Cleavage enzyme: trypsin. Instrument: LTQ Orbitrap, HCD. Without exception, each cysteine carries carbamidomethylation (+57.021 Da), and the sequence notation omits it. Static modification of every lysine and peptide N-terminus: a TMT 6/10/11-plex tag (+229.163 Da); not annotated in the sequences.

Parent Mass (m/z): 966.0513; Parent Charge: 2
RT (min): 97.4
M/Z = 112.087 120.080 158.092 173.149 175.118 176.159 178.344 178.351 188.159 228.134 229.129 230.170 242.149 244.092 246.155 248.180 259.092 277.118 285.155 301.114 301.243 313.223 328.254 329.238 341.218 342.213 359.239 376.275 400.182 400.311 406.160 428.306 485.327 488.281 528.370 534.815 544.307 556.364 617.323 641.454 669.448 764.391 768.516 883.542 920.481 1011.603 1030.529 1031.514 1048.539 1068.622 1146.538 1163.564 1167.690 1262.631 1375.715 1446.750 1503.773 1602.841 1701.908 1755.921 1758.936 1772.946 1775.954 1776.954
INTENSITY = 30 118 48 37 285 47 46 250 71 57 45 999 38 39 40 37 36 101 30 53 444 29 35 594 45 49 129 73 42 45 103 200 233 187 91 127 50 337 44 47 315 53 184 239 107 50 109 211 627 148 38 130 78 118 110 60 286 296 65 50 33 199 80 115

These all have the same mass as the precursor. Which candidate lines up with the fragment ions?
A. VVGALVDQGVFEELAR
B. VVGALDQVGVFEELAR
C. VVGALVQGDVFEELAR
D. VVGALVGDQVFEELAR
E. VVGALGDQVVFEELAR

The answer is A. Matched ions (b and y): 24 for A, 20 for B, 20 for C, 20 for D and 18 for E.

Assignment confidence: 0.90
Fragment ions:
175.118	y1
246.155	y2
359.239	y3
488.281	y4
617.323	y5
764.391	y6
920.481	y8
1048.539	y9
1163.564	y10
1262.631	y11
1375.715	y12
1446.750	y13
1503.773	y14
1602.841	y15
329.238	b1
428.306	b2
485.327	b3
556.364	b4
669.448	b5
768.516	b6
883.542	b7
1011.603	b8
1068.622	b9
1167.690	b10
158.092	y1-NH3
229.129	y2-NH3
342.213	y3-NH3
1030.529	y9-H2O
1031.514	y9-NH3
1146.538	y10-NH3
301.243	a1
400.311	a2
528.370	a4
641.454	a5
228.134	internal-VGA
242.149	internal-GAL
244.092	internal-DQ
259.092	internal-EE
277.118	internal-FE
285.155	internal-QGV
301.114	internal-DQG
341.218	internal-VGAL
400.182	internal-VDQG
406.160	internal-FEE
112.087	immonium R-NH3
120.080	immonium F
230.170	cleaved tag